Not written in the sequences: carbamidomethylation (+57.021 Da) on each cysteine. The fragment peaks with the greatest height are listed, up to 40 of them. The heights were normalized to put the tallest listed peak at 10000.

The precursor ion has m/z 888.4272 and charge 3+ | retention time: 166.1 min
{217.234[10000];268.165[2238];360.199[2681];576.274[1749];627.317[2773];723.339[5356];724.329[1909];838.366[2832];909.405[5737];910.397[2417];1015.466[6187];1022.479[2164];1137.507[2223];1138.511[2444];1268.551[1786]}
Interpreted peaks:
  360.199 y3
  576.274 y5
  723.339 y6
  838.366 y7
  909.405 y8
  1022.479 y9
  1137.507 y10
  1268.551 y11
  1015.466 b10
  268.165 LPG internal
  627.317 PGILMD internal
  1138.511 y10 isotope
Best candidate: VM(+15.99)DPGDTGLLPGILMDIADFTDANR
Confidence in the match: 0.90
Close rivals: nothing close
Formula: C114H183N29O40S2 | Calculated mass: 2662.2619 Da | Matched intensity: 73% | Protein: DNA-directed RNA polymerase subunit beta' (rpoC, Q8DS47) | Position in protein: 1083-1107 | Organism: Streptococcus mutans | Precursor neutral mass: 2662.260 Da | Residues whose order the peaks leave open: V1-L10, P11-L14, T21-D22, A23-R25

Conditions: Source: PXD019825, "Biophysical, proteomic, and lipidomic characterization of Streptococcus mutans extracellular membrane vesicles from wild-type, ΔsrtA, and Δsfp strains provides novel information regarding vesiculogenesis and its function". The sample derives from Streptococcus mutans serotype C. Sample conditions: material: cytoplasmic membrane; medium: Terleckyj defined medium; genotype: sfp deletion. Cleavage enzyme: trypsin. Mass spectrometer: Q Exactive HF.